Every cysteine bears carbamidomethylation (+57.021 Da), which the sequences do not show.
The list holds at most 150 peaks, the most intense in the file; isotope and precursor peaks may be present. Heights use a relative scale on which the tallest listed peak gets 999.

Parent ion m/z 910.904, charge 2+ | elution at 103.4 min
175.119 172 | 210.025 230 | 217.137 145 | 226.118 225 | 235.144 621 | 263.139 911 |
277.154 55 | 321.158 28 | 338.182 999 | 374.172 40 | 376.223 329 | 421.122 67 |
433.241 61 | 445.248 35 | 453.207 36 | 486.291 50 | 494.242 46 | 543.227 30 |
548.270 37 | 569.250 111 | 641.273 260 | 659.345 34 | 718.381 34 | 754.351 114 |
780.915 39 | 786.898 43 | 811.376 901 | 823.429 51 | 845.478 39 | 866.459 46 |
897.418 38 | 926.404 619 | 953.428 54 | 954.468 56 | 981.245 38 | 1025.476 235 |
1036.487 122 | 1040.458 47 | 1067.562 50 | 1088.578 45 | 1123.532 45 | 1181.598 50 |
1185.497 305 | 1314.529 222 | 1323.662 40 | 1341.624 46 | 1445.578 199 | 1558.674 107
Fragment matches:
mz,ion
175.119,y1 +R
338.182,y2 +Y
453.207,y3 +D
641.273,y5 +GM
754.351,y6 +I
811.376,y7 +G
926.404,y8 +N[Deamidated]
1025.476,y9 +V
1185.497,y10 +C
1314.529,y11 +E
1445.578,y12 +M
1558.674,y13 +L
263.139,b2 +VY
376.223,b3 +L
321.158,y2-NH3
235.144,a2
277.154,internal YL
374.172,internal LME
421.122,internal MEC
ID: VYLMECVN[Deamidated]GIGMDYR
P(correct): 99%
Other contenders: none
Calculated monoisotopic mass: 1819.7943 Da
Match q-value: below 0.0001
From protein: Plasminogen (plg, A0A1S3S8H0)
Protein positions: 97-111
Species: Salmo salar
Precursor neutral mass: 1819.793 Da

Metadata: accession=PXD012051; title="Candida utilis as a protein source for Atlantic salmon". The origin of the sample is Salmo salar. Conditions of this sample: material: blood plasma. Protease used: trypsin. These spectra were measured on Q Exactive.